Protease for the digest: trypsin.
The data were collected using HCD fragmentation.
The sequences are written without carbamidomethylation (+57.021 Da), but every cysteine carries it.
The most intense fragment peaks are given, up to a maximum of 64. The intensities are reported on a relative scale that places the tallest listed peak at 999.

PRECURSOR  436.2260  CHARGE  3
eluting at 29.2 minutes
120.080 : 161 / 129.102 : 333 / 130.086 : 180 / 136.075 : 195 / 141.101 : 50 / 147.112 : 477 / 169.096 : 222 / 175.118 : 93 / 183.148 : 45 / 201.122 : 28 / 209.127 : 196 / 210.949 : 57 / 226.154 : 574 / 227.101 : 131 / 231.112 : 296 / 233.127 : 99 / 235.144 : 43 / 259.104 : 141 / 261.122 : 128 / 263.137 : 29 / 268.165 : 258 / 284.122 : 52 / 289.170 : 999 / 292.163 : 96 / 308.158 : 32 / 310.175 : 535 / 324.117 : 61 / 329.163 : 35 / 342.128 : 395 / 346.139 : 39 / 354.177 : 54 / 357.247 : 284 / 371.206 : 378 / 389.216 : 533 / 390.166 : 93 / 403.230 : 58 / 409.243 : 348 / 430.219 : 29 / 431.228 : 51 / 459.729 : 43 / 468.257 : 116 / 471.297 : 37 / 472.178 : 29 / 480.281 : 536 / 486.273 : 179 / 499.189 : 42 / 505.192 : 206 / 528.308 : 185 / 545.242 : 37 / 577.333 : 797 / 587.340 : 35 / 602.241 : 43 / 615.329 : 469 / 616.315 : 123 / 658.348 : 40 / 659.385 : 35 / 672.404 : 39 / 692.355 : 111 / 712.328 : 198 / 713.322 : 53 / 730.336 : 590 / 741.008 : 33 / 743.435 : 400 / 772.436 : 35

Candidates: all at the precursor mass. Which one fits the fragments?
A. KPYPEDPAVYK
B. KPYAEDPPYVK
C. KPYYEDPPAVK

A, peptide KPYPEDPAVYK. Matched b and y ions: 13 for A, 5 for B and 4 for C.

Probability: 0.99
Ion assignments: y1-H2O (129.102) | y1-NH3 (130.086) | imm. Y (136.075) | int PA-CO (141.101) | y1 (147.112) | int PA (169.096) | b2-NH3 (209.127) | b2 (226.154) | int PE (227.101) | int PY-CO (233.127) | int VY-CO (235.144) | int PY (261.122) | int VY (263.137) | int PAV (268.165) | int DPA (284.122) | y5++ (289.170) | y2-H2O (292.163) | b5++ (308.158) | y2 (310.175) | int PED-H2O (324.117) | int PED (342.128) | b3-H2O (371.206) | b3 (389.216) | int YPE (390.166) | y3 (409.243) | parent-H2O+++ (430.219) | int PAVY (431.228) | y8++ (459.729) | b4-H2O (468.257) | y4 (480.281) | b4 (486.273) | int YPED (505.192) | y5 (577.333) | int PYPED (602.241) | y6 (692.355) | b6-H2O (712.328) | b6 (730.336)